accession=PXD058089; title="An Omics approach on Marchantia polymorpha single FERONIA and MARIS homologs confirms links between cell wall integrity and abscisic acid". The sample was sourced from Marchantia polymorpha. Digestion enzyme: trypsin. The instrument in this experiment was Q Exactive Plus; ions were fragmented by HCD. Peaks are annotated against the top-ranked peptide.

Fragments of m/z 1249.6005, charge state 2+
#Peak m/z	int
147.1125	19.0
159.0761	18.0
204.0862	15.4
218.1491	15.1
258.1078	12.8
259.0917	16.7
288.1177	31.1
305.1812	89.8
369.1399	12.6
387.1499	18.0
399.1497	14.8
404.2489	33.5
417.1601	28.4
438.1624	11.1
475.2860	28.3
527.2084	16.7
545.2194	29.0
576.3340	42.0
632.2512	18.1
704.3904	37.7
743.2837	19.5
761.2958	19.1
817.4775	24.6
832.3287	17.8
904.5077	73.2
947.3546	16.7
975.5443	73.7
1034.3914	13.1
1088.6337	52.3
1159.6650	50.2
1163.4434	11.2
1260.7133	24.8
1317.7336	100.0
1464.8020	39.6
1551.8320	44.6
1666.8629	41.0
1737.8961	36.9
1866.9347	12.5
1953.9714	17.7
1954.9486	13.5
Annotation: 147.1125 [y1 +K]; 218.1491 [y2 +A]; 305.1812 [y3 +S]; 404.2489 [y4 +V]; 475.2860 [y5 +A]; 576.3340 [y6 +T]; 704.3904 [y7 +Q]; 817.4775 [y8 +L]; 904.5077 [y9 +S]; 975.5443 [y10 +A]; 1088.6337 [y11 +L]; 1159.6650 [y12 +A]; 1260.7133 [y13 +T]; 1317.7336 [y14 +G]; 1464.8020 [y15 +F]; 1551.8320 [y16 +S]; 1666.8629 [y17 +D]; 1737.8961 [y18 +A]; 1866.9347 [y19 +E]; 1953.9714 [y20 +S]; 159.0761 [b2 +SA]; 288.1177 [b3 +E]; 417.1601 [b4 +E]; 545.2194 [b5 +Q]; 632.2512 [b6 +S]; 761.2958 [b7 +E]; 832.3287 [b8 +A]; 947.3546 [b9 +D]; 1034.3914 [b10 +S]; 399.1497 [b4-H2O]; 527.2084 [b5-H2O]; 743.2837 [b7-H2O]; 1163.4434 [b11-H2O]; 258.1078 [EQ internal]; 259.0917 [EE internal]; 369.1399 [EEQ-H2O internal]; 387.1499 [EEQ internal]
ID: SAEEQSEADSFGTALASLQTAVSAK
How sure: 0.99
Chemical formula: C104H168N28O43; Calculated monoisotopic mass: 2497.1820 Da; Bond coverage: 23 of 24; Source protein: Maintenance of Photosystem II under High light 2 C-terminal domain-containing protein (AXG93_2528s2120, A0A176WPT9); Location: 161-185; Measured neutral mass: 2497.186 Da; Order taken from the database: S1-A2